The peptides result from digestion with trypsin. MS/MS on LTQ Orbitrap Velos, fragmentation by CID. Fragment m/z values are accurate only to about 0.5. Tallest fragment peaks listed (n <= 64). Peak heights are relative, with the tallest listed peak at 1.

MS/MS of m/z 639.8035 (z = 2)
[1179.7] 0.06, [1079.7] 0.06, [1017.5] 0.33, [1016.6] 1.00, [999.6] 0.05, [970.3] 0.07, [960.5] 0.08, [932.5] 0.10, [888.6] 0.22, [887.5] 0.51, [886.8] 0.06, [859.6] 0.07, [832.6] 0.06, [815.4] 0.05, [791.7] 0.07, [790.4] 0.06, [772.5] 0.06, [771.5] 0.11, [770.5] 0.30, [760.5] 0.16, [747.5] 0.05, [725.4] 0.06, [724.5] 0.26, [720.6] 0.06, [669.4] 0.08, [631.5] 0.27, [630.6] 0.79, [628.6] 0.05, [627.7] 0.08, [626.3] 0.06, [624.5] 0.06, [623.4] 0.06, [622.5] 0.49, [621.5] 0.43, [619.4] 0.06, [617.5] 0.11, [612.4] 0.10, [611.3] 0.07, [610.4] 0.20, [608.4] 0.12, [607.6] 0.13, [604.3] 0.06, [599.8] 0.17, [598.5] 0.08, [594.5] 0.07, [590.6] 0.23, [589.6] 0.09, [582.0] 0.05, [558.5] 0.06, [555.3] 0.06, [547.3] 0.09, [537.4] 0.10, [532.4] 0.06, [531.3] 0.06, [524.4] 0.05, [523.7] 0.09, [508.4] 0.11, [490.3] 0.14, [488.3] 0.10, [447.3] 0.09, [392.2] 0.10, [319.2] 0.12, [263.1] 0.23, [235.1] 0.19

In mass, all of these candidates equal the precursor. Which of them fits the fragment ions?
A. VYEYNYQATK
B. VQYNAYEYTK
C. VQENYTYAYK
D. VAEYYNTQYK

Answer: A, VYEYNYQATK. Matched b and y ions by option: 15 for A, 3 for B, 2 for C and 4 for D.

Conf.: confident
Peaks accounted for: 1016.6 y8; 630.6 precursor-H2O^2+; 887.5 y7; 1017.5 y8 iso1; 724.5 y6; 590.6 y9^2+; 263.1 b2; 888.6 y7 iso1; 610.4 y5; 235.1 a2; 319.2 y3; 932.5 a7; 392.2 b3; 537.4 b4-H2O; 447.3 y4; 669.4 b5; 960.5 b7; 611.3 y5 iso1; 832.6 b6; 1179.7 y9; 725.4 y6 iso1; 555.3 b4; 999.6 y8-NH3; 815.4 b6-NH3